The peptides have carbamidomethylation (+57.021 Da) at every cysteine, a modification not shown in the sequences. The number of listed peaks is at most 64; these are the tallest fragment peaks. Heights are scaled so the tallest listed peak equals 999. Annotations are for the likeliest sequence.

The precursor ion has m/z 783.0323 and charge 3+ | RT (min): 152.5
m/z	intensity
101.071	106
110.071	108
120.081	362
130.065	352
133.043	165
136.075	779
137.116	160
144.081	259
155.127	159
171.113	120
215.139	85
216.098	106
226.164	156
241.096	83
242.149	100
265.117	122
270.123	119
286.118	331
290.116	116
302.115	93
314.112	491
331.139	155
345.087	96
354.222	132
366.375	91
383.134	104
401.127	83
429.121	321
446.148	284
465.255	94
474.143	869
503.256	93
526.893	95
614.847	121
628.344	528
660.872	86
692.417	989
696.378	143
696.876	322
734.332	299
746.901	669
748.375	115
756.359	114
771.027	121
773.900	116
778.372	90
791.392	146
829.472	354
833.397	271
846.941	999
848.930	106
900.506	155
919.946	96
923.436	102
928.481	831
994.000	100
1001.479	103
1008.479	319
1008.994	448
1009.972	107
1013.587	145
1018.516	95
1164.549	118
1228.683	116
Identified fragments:
110.071 → imm(H)
120.081 → imm(F)
133.043 → imm(C(cam))
136.075 → imm(Y)
614.847 → y10²⁺
696.378 → y11²⁺
746.901 → y12²⁺
773.900 → y13-NH3²⁺
846.941 → y14²⁺
928.481 → y15²⁺
1008.479 → y16²⁺
1228.683 → y10
Interpretation: (+42.01)-SSDCYEATYLFKHITPNMK - 90%
PTMs: acetylation on the N-terminus
Formula: C104H155N25O33S2
Intensity explained: 31%
Bond coverage: 6 of 18
Precursor neutral mass: 2346.075 Da
Order taken from the database: S1-D3, E6-A7, L10-K19

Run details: The specimen is from Homo sapiens. Experimental condition: material: FFPE prostate tissue; method: super-SILAC spike-in, SAX fractionation, Q Exactive. Fragmentation mode: HCD.